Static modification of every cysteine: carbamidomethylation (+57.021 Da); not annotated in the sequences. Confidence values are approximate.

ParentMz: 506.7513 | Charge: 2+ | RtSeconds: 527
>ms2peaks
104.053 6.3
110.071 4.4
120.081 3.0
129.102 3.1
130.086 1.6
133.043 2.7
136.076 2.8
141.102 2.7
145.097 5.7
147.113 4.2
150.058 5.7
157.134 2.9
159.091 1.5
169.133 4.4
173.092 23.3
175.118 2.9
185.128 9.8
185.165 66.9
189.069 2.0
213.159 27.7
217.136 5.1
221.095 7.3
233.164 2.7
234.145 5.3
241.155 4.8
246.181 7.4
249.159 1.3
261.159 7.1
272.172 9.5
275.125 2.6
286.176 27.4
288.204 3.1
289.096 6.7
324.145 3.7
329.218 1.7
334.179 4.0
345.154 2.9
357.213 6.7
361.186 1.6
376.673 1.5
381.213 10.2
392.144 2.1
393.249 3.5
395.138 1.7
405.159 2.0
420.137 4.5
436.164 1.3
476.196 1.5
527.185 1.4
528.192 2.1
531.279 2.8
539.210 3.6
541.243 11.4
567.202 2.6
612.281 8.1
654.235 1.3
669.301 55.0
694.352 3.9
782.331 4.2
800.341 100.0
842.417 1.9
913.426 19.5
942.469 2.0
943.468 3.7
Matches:
1) VLMGACFSK, probability 99%
Formula: C44H73N11O12S2
Calculated monoisotopic mass: 1011.4882 Da
Mass error: -0.1 ppm
Order taken from the database: none
Peak annotations:
m/z 147.113: y(1) +K
m/z 234.145: y(2) +S
m/z 381.213: y(3) +F
m/z 541.243: y(4) +C
m/z 612.281: y(5) +A
m/z 669.301: y(6) +G
m/z 800.341: y(7) +M
m/z 913.426: y(8) +L
m/z 213.159: b(2) +VL
m/z 129.102: y(1)-H2O
m/z 130.086: y(1)-NH3
m/z 782.331: y(7)-H2O
m/z 185.165: a(2)
m/z 189.069: internal-MG
m/z 289.096: internal-GAC
m/z 395.138: internal-CFS
m/z 420.137: internal-MGAC
m/z 436.164: internal-GACF
m/z 104.053: imm M
m/z 120.081: imm F
m/z 133.043: imm C(cam)

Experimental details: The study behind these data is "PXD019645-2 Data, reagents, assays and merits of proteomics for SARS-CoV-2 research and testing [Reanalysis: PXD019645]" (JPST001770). Enzymatic digestion was performed using trypsin. Instrument of acquisition: Orbitrap Fusion Lumos.